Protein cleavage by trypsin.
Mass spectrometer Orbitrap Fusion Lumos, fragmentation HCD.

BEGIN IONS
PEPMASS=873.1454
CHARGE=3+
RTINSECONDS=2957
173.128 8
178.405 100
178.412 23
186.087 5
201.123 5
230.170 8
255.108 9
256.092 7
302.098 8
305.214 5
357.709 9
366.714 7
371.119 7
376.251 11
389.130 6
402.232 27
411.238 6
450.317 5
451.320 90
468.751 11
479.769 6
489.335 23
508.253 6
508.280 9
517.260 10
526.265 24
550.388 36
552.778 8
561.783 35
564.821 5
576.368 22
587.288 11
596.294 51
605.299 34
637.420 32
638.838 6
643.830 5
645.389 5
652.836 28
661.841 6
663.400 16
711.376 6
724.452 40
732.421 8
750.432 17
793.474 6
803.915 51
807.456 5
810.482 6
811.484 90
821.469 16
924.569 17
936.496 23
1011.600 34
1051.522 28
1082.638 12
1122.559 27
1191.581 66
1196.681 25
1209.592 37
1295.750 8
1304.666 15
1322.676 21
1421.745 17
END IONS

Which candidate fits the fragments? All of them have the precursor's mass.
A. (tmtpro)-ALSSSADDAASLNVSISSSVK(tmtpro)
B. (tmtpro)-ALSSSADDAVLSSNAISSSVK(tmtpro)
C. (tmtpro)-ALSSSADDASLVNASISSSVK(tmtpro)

Answer C: (tmtpro)-ALSSSADDASLVNASISSSVK(tmtpro).

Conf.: almost certain, 99%
Peak identities:
- internal-LS-CO, 173.128
- internal-NA, 186.087
- internal-LS, 201.123
- internal-ADD, 302.098
- tag ion, 305.214
- b1, 376.251
- internal-SADD, 389.130
- y1, 451.320
- b2, 489.335
- y2, 550.388
- b3, 576.368
- y3, 637.420
- b4-H2O, 645.389
- b4, 663.400
- y4, 724.452
- b5-H2O, 732.421
- b5, 750.432
- y5-H2O, 793.474
- y5, 811.484
- b6, 821.469
- y6, 924.569
- b7, 936.496
- y7, 1011.600
- b8, 1051.522
- y8, 1082.638
- b9, 1122.559
- b10-H2O, 1191.581
- y9, 1196.681
- b10, 1209.592
- y10, 1295.750
- b11-H2O, 1304.666
- b11, 1322.676
- b12, 1421.745